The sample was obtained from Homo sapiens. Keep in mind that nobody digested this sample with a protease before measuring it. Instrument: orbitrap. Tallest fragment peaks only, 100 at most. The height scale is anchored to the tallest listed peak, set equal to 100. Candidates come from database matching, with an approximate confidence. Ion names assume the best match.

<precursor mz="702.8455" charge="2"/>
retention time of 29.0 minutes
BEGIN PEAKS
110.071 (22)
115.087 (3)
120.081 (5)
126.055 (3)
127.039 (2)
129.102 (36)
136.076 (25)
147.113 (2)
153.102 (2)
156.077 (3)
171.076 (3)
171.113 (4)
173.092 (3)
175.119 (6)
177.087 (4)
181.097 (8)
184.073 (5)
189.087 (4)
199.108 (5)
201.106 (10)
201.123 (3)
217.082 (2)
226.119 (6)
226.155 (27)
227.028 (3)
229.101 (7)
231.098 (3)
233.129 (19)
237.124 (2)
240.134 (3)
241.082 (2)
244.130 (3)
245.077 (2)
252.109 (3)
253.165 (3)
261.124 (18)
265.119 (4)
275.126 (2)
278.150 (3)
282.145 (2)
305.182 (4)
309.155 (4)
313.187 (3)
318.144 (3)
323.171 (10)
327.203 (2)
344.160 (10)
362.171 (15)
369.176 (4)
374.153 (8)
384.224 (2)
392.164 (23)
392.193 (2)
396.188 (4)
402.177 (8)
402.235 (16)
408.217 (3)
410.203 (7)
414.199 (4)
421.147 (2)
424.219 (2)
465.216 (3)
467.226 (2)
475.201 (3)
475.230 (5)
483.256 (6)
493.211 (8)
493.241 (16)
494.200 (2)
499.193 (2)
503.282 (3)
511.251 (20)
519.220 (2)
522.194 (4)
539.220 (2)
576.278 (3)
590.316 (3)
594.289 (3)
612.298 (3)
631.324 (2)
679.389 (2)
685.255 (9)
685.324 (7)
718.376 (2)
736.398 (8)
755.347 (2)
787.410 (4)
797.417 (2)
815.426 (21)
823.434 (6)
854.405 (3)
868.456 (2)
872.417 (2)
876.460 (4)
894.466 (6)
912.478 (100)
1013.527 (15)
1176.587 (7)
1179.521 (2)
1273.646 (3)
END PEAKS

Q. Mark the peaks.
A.
136.076 imm Y
177.087 y2
201.106 a2
229.101 b2
305.182 y3
313.187 internal PKS
323.171 internal PPQ
327.203 internal TPK
344.160 internal PYT-H2O
362.171 internal PYT
374.153 b3-H2O
384.224 y4-H2O
392.164 b3
402.235 y4
408.217 y8++
410.203 internal PPQS
414.199 internal PQST
424.219 internal TPPQ
465.216 a4
475.201 b4-H2O
493.211 b4
503.282 y5
511.251 internal PPQST
590.316 y6
718.376 y7
797.417 y8-H2O
815.426 y8
894.466 y9-H2O
912.478 y9
1013.527 y10
1176.587 y11
1273.646 y12

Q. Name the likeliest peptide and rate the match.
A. {"MPYTPPQSTPKSA": "very high, 99%"}

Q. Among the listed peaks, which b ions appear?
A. b2, b3 and b4.